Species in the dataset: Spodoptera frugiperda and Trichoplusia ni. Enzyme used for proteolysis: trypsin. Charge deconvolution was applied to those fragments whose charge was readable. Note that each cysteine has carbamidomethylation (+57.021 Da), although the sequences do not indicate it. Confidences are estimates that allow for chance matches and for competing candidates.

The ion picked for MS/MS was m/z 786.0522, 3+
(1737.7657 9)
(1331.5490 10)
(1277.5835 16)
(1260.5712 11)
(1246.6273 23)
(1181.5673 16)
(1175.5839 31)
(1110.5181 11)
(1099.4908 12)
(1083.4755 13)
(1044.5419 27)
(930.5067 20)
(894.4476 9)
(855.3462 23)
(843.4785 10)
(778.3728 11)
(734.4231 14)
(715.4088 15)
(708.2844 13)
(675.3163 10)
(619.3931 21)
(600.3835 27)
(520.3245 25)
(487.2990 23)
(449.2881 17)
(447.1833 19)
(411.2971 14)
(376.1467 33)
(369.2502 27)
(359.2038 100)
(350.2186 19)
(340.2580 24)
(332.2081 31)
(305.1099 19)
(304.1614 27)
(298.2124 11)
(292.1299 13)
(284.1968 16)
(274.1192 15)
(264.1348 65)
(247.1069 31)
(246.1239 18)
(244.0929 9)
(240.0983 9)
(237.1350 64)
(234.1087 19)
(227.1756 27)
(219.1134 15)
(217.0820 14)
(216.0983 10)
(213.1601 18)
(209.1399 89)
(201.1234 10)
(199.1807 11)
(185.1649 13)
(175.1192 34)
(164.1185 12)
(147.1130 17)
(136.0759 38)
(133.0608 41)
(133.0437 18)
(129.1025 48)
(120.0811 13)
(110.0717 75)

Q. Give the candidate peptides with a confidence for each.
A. HVLVAVDCSEAMNSQDLKPSR (prob. 0.99)

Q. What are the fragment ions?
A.
| m/z | ion |
|---|---|
| 110.0717 | H immonium |
| 133.0437 | C(cam) immonium |
| 175.1192 | y1 |
| 185.1649 | internal VL-CO |
| 209.1399 | a2 |
| 213.1601 | internal VL |
| 216.0983 | internal SQ |
| 217.0820 | internal SE |
| 237.1350 | b2 |
| 244.0929 | internal QD |
| 284.1968 | internal LVA |
| 332.2081 | b3-H2O |
| 350.2186 | b3 |
| 359.2038 | y3 |
| 449.2881 | b4 |
| 487.2990 | y4 |
| 520.3245 | b5 |
| 600.3835 | y5 |
| 619.3931 | b6 |
| 715.4088 | y6 |
| 734.4231 | b7 |
| 843.4785 | y7 |
| 894.4476 | b8 |
| 930.5067 | y8 |
| 1044.5419 | y9 |
| 1110.5181 | b10 |
| 1175.5839 | y10 |
| 1181.5673 | b11 |
| 1246.6273 | y11 |
| 1737.7657 | y15 |

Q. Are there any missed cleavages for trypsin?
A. Zero missed sites.